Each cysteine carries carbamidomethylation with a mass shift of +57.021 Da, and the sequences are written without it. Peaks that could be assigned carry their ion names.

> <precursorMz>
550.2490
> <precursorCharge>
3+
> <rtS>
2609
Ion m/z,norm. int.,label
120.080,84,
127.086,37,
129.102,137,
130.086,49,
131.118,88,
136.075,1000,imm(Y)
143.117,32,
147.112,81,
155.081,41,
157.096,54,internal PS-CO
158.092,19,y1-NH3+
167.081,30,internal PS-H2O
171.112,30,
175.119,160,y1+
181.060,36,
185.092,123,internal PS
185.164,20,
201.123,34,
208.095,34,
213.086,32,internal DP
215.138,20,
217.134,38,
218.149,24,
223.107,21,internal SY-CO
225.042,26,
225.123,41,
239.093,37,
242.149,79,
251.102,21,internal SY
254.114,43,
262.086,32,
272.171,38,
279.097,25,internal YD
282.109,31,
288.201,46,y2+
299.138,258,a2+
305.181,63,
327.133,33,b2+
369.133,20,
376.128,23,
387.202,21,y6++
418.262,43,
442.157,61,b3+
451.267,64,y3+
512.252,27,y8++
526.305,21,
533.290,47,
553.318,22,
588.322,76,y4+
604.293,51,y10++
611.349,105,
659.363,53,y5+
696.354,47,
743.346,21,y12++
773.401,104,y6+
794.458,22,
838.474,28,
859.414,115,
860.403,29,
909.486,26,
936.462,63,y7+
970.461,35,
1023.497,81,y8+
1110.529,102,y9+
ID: YYDPSSYNAHYLR
Chance of being right: 0.99
Competing matches: n/a
Molecular formula: C76H101N19O23 | Calculated mass: 1647.7318 Da | Backbone bonds with an ion: 12 of 12 | Protein's organism: Mus musculus

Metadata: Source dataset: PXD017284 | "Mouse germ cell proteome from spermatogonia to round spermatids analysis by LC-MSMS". The specimen is from Mus musculus. Sample conditions: material: male germ cells; fraction: fraction 3. Protein digestion was performed with trypsin. Acquisition: HCD on Q Exactive HF.